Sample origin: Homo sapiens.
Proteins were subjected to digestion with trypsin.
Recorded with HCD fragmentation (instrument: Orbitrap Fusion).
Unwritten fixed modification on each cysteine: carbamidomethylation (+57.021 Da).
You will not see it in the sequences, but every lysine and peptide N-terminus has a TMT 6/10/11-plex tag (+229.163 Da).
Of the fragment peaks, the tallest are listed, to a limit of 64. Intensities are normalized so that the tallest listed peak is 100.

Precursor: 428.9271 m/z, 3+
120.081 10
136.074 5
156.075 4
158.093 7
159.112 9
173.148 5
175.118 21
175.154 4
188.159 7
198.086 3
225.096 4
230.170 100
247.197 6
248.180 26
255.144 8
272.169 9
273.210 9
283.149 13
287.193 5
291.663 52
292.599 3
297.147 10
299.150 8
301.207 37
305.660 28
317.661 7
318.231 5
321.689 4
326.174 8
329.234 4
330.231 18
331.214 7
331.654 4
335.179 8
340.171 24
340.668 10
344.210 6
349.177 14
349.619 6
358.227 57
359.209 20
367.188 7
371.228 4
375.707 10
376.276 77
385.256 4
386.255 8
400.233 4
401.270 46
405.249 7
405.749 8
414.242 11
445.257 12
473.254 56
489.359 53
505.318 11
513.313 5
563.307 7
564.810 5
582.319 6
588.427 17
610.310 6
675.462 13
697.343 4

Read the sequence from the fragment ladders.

Taking the precursor at m/z 428.9271 with its charge of 3+, we get a neutral mass of 1283.759 Da.

Beginning at water plus a proton (19.018), read the y ions from the C-terminus:
y1 376.276: +357.258 = K(+229.16)
y2 489.359: +113.083 = L/I
y3 588.427: +99.068 = V
y4 675.462: +87.035 = S
Last y -> MH+ (whole peptide): 609.30 = an unread stretch

b series, read from the N-terminus, starting from a proton (1.007):
b1 359.209: +358.202 = E with the terminal +229.16
b2 473.254: +114.045 = N
b3 610.310: +137.056 = H
b4 697.343: +87.033 = S
Remainder from the last b ion to MH+ minus water: 569.41 = an unread stretch

Calculated mass 1283.760 Da; matched peptide ENHSVIK. Note that the steps do not separate L from I.

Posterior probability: 0.99
Ions assigned:
230.170: cleaved tag
376.276: y1
473.254: b2
489.359: y2
305.660: b3 2+
340.171: b4-H2O 2+
359.209: b1
588.427: y3
349.177: b4 2+
675.462: y4
445.257: a2
340.668: b4-NH3 2+
297.147: b3-NH3 2+
331.214: a1
582.319: a3
610.310: b3
697.343: b4